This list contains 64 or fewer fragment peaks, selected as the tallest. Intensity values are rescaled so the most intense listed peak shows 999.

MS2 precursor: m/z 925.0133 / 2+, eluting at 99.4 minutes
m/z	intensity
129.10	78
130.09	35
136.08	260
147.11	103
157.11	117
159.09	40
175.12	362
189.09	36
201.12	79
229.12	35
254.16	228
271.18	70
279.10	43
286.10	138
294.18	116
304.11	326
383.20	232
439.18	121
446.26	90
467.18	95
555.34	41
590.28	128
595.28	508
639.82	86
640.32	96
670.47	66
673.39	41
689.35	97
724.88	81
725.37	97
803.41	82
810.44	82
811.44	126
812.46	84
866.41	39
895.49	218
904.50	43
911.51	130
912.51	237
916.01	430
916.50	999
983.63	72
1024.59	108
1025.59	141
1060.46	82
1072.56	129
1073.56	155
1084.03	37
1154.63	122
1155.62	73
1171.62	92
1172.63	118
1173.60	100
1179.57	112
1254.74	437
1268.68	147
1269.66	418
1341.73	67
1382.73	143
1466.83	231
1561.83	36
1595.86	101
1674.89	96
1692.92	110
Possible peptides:
#1 RPEPDAAELAEVVALIR [confident]
Modifications: none
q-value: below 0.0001
Taxon: Paracoccus denitrificans
Order not fixed by the main ion series: P4-D5, A6-E8, L9-E11
Matched peaks:
157.11: y1-H2O
175.12: y1
201.12: int EV-CO
229.12: int EV
254.16: b2
271.18: y2-NH3
383.20: b3
439.18: int PEPD
590.28: b11++
595.28: b5
639.82: b12++
640.32: b12++ isotope
670.47: y6
689.35: b13++
724.88: b14++
866.41: b8
916.01: parent-H2O++
916.50: parent-NH3++
983.63: y9
1179.57: b11
1254.74: y12
1466.83: y14
1561.83: b15
1595.86: y15
1674.89: b16
1692.92: y16

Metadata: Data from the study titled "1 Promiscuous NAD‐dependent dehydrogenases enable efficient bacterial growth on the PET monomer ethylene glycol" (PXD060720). Sample source (organism): Paracoccus denitrificans SD1. Experimental condition: material: cells. enzyme=trypsin. The instrument was Orbitrap Exploris 480, and the fragmentation method was HCD.